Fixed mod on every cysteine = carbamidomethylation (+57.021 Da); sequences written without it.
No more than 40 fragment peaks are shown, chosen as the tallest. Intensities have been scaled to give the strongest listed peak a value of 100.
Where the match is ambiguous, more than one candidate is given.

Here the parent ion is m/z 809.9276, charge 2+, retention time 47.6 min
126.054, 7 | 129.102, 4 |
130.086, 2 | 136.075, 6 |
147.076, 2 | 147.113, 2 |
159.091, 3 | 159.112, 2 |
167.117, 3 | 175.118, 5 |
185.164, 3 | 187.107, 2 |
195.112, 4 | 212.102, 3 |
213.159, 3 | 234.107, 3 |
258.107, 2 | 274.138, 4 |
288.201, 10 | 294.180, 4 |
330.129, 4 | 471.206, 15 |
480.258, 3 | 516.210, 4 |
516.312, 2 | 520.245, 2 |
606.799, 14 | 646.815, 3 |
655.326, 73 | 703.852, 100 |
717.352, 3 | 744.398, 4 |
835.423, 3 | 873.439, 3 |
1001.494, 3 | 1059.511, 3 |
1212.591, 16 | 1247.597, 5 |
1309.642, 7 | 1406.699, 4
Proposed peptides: {"LVPPPNQEAQEAVAR": "99%"}
Formula: C70H115N21O23; Matched intensity: 73%; Cleavages seen: 7 of 14; Protein: Plectin (Plec, Q9QXS1); Organism: Mus musculus; Termini: one end was not made by the enzyme
Annotated peaks:
y1: 175.118
y7: 744.398
y8: 873.439
y9: 1001.494
y11: 1212.591
y11^2: 606.799
y12: 1309.642
y12^2: 655.326
y13: 1406.699
y13^2: 703.852
b2: 213.159
y12-NH3^2: 646.815
a2: 185.164
int(PP-CO): 167.117
int(PP): 195.112
int(PN): 212.102
int(QE): 258.107
int(VPP): 294.180

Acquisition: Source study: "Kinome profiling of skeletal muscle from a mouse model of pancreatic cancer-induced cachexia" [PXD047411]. The sample comes from Mus musculus. Enzyme: trypsin. Spectra were acquired by HCD fragmentation; the instrument was Q Exactive HF.